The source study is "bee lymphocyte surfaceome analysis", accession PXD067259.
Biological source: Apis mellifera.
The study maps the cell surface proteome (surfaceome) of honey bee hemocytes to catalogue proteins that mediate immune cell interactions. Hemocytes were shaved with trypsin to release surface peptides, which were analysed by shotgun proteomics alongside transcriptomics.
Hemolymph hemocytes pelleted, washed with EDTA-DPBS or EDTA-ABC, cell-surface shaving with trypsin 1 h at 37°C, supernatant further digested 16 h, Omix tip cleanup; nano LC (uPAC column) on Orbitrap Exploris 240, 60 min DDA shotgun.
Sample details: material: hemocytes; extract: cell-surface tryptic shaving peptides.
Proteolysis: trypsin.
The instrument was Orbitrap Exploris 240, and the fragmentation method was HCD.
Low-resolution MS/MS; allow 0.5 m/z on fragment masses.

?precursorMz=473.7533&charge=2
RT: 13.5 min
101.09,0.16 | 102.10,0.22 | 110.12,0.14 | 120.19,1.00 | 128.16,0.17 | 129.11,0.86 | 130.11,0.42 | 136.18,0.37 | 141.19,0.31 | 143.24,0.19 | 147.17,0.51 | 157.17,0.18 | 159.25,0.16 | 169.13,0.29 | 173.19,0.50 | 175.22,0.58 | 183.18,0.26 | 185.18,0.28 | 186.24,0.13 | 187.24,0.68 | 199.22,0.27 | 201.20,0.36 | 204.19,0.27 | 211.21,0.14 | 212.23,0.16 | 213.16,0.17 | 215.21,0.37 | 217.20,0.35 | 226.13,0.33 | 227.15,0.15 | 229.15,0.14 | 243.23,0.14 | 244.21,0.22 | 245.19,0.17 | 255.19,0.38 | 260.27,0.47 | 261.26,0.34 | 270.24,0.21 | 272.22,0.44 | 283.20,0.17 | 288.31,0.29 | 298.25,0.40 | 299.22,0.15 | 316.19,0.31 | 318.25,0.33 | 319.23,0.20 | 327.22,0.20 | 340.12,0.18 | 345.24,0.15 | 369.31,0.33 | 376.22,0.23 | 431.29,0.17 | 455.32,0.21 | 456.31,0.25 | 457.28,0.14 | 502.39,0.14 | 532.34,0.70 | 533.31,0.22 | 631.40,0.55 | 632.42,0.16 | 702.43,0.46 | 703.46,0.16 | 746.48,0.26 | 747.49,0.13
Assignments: y1 (147.17) | y3 (318.25) | y4 (431.29) | y5 (502.39) | y6 (631.40) | y7 (702.43) | b2 (245.19) | b3 (316.19) | y1-H2O (129.11) | y2-H2O (243.23) | y2-NH3 (244.21) | b3-H2O (298.25) | a2 (217.20) | a3 (288.31) | y6 iso1 (632.42) | y7 iso1 (703.46)
Proposed peptides:
1. FPAEAIGNK [99%]
Theoretical neutral mass: 945.4920 Da | Precursor mass error: +0.1 ppm | Share of listed intensity explained: 27% | Bond coverage: 6 of 8 | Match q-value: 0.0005 | From protein: palmitoyl-protein hydrolase (409201, A0A7M7R705) | Measured neutral mass: 945.492 Da